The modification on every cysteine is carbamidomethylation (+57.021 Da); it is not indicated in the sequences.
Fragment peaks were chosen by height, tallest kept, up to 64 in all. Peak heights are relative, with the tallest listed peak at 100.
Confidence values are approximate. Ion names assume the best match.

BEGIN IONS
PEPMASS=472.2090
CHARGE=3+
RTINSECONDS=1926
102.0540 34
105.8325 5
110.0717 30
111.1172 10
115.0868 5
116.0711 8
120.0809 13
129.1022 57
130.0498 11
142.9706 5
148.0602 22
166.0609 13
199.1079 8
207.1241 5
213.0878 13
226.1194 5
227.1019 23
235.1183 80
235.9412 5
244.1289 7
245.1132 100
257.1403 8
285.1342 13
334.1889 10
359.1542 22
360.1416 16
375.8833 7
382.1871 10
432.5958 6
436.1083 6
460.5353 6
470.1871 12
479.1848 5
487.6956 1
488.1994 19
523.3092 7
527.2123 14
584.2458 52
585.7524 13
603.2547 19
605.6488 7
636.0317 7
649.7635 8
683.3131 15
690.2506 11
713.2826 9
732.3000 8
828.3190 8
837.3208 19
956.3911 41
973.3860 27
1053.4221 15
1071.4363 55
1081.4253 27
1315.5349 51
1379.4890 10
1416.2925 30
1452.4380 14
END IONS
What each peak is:
- y2, 245.1132
- PHFSD internal, 584.2458
- y11, 1315.5349
- imm. E, 102.0540
- imm. H, 110.0717
- y9, 1081.4253
- y2-H2O, 227.1019
- DKD internal, 359.1542
- y1, 148.0602
- DEDK internal, 488.1994
- y5, 603.2547
- y3, 360.1416
- b6, 683.3131
- imm. F, 120.0809
- b10(2+), 585.7524
- y1-H2O, 130.0498
- PHF internal, 382.1871
- b3, 334.1889
- PHFSDE internal, 713.2826
- y11-NH3(2+), 649.7635
- y6, 732.3000
Candidates:
- VPHFSDEDKDPE: 99%
Modifications: none
Precursor error: +0.2 ppm
Share of listed intensity explained: 48%
Bond coverage: 7 of 11
Taxon: Homo sapiens
Precursor neutral mass: 1413.605 Da
Residues the ladder does not order: P2-H3, F4-D6, D8-K9

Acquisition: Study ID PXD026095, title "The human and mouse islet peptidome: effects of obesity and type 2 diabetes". The study's record names Homo sapiens and Mus musculus. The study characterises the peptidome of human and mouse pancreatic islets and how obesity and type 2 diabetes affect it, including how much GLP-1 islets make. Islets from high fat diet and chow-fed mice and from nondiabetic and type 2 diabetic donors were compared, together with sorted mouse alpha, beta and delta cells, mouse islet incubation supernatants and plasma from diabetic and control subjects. No protease digestion was performed before the peptides were measured. The mass spectrometer was Q Exactive.